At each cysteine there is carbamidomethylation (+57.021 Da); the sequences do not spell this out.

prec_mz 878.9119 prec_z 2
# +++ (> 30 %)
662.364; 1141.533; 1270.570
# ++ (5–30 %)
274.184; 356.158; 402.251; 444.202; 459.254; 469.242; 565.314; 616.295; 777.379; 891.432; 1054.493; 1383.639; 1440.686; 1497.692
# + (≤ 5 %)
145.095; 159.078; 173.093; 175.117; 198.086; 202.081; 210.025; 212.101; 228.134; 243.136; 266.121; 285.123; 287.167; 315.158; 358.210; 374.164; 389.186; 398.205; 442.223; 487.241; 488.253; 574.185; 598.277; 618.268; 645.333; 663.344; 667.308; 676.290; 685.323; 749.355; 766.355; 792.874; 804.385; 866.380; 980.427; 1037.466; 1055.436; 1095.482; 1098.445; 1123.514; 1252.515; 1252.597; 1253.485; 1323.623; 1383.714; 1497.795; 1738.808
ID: TASGGIESYNDPYQVR
Confidence: 0.99
Could also be: none
Mods: none | Molecular formula: C75H113N21O28 | Error: +1.6 ppm | Intensity explained: 82% | Measured neutral mass: 1755.809 Da | Stretches of unproven order: T1-A2
Peak assignments: 145.095 -> a2, 159.078 -> int. AS, 173.093 -> b2, 175.117 -> y1, 202.081 -> int. SGG, 228.134 -> int. QV, 243.136 -> int. IE, 274.184 -> y2, 356.158 -> b5-H2O, 374.164 -> b5, 402.251 -> y3, 469.242 -> b6-H2O, 488.253 -> int. PYQV, 565.314 -> y4, 598.277 -> b7-H2O, 616.295 -> b7, 645.333 -> y5-NH3, 662.364 -> y5, 685.323 -> b8-H2O, 749.355 -> y13²⁺, 777.379 -> y6, 792.874 -> y14²⁺, 866.380 -> b9, 891.432 -> y7, 980.427 -> b10, 1037.466 -> y8-NH3, 1054.493 -> y8, 1123.514 -> y9-H2O, 1141.533 -> y9, 1270.570 -> y10, 1383.639 -> y11, 1440.686 -> y12, 1497.692 -> y13

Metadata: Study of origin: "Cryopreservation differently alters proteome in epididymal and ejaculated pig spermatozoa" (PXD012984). The sample originates from Sus scrofa domesticus. Sample conditions: material: spermatozoa. The proteins had been digested by trypsin. Acquisition instrument: TripleTOF 5600.